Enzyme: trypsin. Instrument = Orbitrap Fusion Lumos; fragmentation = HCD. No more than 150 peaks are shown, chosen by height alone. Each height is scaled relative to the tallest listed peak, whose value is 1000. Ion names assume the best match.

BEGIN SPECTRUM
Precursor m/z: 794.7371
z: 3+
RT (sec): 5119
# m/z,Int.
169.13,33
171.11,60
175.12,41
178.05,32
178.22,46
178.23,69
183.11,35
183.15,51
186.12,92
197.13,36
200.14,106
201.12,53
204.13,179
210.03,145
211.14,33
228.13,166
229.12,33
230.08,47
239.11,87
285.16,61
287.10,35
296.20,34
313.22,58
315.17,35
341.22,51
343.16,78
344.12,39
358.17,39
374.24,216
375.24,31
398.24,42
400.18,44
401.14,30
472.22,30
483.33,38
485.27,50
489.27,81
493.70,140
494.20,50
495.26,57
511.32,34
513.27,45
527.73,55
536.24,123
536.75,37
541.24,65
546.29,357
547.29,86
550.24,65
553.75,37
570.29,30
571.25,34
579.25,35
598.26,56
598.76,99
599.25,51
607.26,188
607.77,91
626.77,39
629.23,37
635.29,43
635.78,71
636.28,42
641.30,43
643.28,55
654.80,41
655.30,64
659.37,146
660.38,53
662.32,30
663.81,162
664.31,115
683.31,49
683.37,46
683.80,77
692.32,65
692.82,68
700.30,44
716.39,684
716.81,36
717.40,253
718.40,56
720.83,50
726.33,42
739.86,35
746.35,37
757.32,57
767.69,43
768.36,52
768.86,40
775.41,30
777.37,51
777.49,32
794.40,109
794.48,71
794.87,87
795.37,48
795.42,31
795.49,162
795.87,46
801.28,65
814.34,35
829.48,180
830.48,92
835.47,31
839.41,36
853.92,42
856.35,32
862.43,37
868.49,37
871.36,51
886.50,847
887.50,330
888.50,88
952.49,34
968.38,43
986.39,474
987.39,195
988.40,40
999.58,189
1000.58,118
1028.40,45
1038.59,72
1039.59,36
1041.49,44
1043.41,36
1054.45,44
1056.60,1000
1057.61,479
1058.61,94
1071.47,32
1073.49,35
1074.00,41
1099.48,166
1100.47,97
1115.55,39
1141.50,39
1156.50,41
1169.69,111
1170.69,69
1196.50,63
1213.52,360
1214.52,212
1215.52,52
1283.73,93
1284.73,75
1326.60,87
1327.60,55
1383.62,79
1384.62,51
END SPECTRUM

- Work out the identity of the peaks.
  204.13 [y2+]; 374.24 [y4+]; 489.27 [y5+]; 546.29 [y6+]; 659.37 [y7+]; 716.39 [y8+]; 829.48 [y9+]; 886.50 [y10+]; 999.58 [y11+]; 1056.60 [y12+]; 1169.69 [y13+]; 1283.73 [y14+]; 186.12 [b2+]; 358.17 [b4+]; 472.22 [b6+]; 643.28 [b9+]; 700.30 [b10+]; 757.32 [b11+]; 814.34 [b12+]; 871.36 [b13+]; 986.39 [b14+]; 493.70 [b14++]; 1099.48 [b15+]; 550.24 [b15++]; 1213.52 [b16+]; 607.26 [b16++]; 1326.60 [b17+]; 663.81 [b17++]; 1383.62 [b18+]; 692.32 [b18++]; 777.37 [b20++]; 862.43 [b22++]; 868.49 [y10-H2O+]; 1038.59 [y12-H2O+]; 968.38 [b14-H2O+]; 541.24 [b15-H2O++]; 1196.50 [b16-NH3+]; 598.26 [b16-H2O++]; 598.76 [b16-NH3++]; 654.80 [b17-H2O++]; 655.30 [b17-NH3++]; 683.31 [b18-H2O++]; 683.80 [b18-NH3++]; 739.86 [b19-H2O++]; 171.11 [int. IG]; 200.14 [int. IN-CO]; 201.12 [int. DI-CO]; 228.13 [int. IN]; 229.12 [int. DI]; 230.08 [int. GN[Deamidated]G]; 285.16 [int. NIG]; 287.10 [int. GN[Deamidated]GG]; 341.22 [int. INI]; 343.16 [int. DIN]; 398.24 [int. INIG]; 400.18 [int. GDIN]; 375.24 [y4+ isotope]; 494.20 [b14++ isotope]; 547.29 [y6+ isotope]; 599.25 [b16-NH3++ isotope]; 607.77 [b16++ isotope]; 660.38 [y7+ isotope]; 664.31 [b17++ isotope]; 692.82 [b18++ isotope]; 717.40 [y8+ isotope]; 718.40 [y8+ 2nd isotope]; 830.48 [y9+ isotope]; 887.50 [y10+ isotope]; 888.50 [y10+ 2nd isotope]; 987.39 [b14+ isotope]; 988.40 [b14+ 2nd isotope]; 1000.58 [y11+ isotope]; 1039.59 [y12-H2O+ isotope]; 1057.61 [y12+ isotope]; 1058.61 [y12+ 2nd isotope]; 1100.47 [b15+ isotope]; 1170.69 [y13+ isotope]; 1214.52 [b16+ isotope]; 1215.52 [b16+ 2nd isotope]; 1284.73 [y14+ isotope]; 1327.60 [b17+ isotope]; 1384.62 [b18+ isotope]

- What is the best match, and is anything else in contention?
  GKGN[Deamidated]GGGGGGGGGDINIGLGLGIGDGIGK
Confidence in the match: high
Could also be: nothing close

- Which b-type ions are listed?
  b2, b4, b6, b9, b10, b11, b12, b13, b14, b15, b16, b17, b18, b20 and b22.

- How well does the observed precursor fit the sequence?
  m/z (calc) = 794.7384; error = -1.7 ppm.